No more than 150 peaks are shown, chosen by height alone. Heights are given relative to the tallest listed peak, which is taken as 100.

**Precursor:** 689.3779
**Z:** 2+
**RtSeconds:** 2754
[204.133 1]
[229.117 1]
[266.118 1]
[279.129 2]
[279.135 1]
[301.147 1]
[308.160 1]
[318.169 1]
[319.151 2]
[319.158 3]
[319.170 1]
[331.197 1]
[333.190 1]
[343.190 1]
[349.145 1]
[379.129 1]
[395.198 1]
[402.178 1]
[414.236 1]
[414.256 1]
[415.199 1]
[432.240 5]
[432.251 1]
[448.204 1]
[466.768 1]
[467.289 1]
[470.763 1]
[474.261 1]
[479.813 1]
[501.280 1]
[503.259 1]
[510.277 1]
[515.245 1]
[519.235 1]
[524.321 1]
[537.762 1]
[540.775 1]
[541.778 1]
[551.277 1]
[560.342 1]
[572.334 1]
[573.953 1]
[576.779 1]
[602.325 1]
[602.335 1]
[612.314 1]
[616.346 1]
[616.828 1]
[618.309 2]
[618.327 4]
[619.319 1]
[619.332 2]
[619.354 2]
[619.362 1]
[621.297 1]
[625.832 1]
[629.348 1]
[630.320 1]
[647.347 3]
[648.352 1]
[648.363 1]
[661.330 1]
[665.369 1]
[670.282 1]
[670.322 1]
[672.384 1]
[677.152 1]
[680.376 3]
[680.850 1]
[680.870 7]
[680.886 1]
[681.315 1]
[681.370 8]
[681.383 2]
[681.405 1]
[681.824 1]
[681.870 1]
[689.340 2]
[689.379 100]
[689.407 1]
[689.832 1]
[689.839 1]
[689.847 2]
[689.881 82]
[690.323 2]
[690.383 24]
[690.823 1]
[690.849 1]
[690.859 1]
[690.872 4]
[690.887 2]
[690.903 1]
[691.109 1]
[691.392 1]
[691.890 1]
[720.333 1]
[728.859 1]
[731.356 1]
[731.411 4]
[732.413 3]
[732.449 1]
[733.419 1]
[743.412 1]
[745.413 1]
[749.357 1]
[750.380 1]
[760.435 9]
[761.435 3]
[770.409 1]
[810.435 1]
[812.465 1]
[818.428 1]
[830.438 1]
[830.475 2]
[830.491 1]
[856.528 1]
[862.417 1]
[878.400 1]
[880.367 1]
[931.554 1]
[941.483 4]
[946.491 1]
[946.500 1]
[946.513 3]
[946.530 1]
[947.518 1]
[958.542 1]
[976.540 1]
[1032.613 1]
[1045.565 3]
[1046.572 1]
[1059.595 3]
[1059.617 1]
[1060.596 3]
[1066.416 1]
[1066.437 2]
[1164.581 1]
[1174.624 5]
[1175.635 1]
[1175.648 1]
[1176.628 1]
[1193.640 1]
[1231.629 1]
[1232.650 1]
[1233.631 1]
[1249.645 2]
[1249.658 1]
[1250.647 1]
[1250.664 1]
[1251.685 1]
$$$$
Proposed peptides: {"KGFSQVLWLDGK": "99%"}
Modified residues: none; Molecular formula: C65H100N16O17; Calculated monoisotopic mass: 1376.7452 Da; Mass error: -2.9 ppm; Share of listed intensity explained: 46%; Bonds covered: 10 of 11; From protein: Branched-chain-amino-acid aminotransferase (NEF87_001448, A0ABY6HNS4); Residues: 211-222
Ion assignments: {"204.13": "y_2", "319.16": "y_3", "432.25": "y_4", "618.33": "y_5", "731.41": "y_6", "830.48": "y_7", "958.54": "y_8", "1045.57": "y_9", "1249.66": "y_11", "333.19": "b_3", "647.35": "b_6", "760.44": "b_7", "946.51": "b_8", "1059.60": "b_9", "1174.62": "b_10", "1231.63": "b_11", "301.15": "y_3-18", "414.24": "y_4-18", "812.47": "y_7-18", "470.76": "y_8-18^2", "1232.65": "y_11-17", "616.83": "y_11-17^2", "629.35": "b_6-18", "630.32": "b_6-17", "743.41": "b_7-17", "619.35": "a_6", "680.38": "parent-18^2", "680.87": "parent-17^2", "689.38": "parent^2", "415.20": "int(WLD)", "619.33": "y_5 iso1", "648.35": "b_6 iso1", "681.37": "parent-17^2 iso1", "732.41": "y_6 iso1", "733.42": "y_6 iso2", "761.44": "b_7 iso1", "947.52": "b_8 iso1", "1046.57": "y_9 iso1", "1060.60": "b_9 iso1", "1175.64": "b_10 iso1", "1250.66": "y_11 iso1"}

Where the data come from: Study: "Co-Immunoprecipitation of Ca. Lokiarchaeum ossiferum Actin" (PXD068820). Source species: Candidatus Lokiarchaeum ossiferum. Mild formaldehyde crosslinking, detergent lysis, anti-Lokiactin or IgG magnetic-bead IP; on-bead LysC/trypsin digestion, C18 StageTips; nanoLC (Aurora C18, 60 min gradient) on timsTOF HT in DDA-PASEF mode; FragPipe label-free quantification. Recorded for this sample: material: formaldehyde-crosslinked cell lysate; treatment: anti-Lokiactin antibody pull-down; extract: immunoprecipitation, on-bead digest. enzyme=trypsin. Measured on timsTOF HT.